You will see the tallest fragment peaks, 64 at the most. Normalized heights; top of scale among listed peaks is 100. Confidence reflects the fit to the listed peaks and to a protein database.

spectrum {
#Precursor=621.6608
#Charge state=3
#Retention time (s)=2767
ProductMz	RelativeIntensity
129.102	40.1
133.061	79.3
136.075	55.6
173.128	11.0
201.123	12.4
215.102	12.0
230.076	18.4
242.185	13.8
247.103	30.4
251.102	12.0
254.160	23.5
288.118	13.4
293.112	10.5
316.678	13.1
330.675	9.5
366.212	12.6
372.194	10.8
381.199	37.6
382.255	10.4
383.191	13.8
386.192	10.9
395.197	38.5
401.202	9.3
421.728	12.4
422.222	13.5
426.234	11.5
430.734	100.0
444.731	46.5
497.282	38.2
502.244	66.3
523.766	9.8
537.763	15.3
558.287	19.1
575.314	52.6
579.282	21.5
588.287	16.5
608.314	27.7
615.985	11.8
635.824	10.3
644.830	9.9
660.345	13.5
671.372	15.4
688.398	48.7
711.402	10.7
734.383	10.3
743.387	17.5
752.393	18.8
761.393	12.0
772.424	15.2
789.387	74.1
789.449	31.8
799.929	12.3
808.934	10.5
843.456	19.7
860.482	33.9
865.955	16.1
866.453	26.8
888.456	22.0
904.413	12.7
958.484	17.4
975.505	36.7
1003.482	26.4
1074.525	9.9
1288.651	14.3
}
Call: RPKDYEVDATLKSLNN, probability 99%
Modifications: none | Chemical formula: C80H131N23O28 | Precursor error: +3.8 ppm | Matched intensity: 77%
Assignments: 133.06 = y1; 136.08 = imm(Y); 173.13 = int SL-CO; 201.12 = int SL; 215.10 = int VD; 230.08 = y2-NH3; 242.19 = int LK; 247.10 = y2; 254.16 = b2; 288.12 = int DAT; 293.11 = int YE; 330.68 = b5 2+; 382.26 = b3; 386.19 = b6-H2O 2+; 395.20 = b6 2+; 401.20 = int DATL; 444.73 = b7 2+; 497.28 = b4; 502.24 = b8 2+; 537.76 = b9 2+; 558.29 = y5-NH3; 575.31 = y5; 579.28 = b10-H2O 2+; 588.29 = b10 2+; 615.99 = precursor-NH3 3+; 635.82 = b11-H2O 2+; 644.83 = b11 2+; 660.35 = b5; 671.37 = y6-NH3; 688.40 = y6; 743.39 = b13-H2O 2+; 752.39 = b13 2+; 761.39 = a6; 772.42 = y7-NH3; 789.39 = b6; 789.45 = y7; 799.93 = b14-H2O 2+; 808.93 = b14 2+; 843.46 = y8-NH3; 860.48 = y8; 865.96 = b15 2+; 866.45 = b15 2+ iso1; 888.46 = b7; 958.48 = y9-NH3; 975.51 = y9; 1003.48 = b8; 1074.53 = b9; 1288.65 = b11

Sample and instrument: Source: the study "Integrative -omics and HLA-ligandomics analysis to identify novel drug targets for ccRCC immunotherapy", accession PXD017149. Species sampled: Homo sapiens. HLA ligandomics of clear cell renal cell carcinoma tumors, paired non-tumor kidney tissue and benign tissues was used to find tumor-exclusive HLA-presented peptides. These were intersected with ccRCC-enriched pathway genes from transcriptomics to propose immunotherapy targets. The sample: material: tumor tissue; clinical group: clear cell renal cell carcinoma; extract: HLA class II peptides (Tü39 and L243 immunoprecipitation). These are peptides measured without any protease digest. Measured on LTQ Orbitrap (HCD).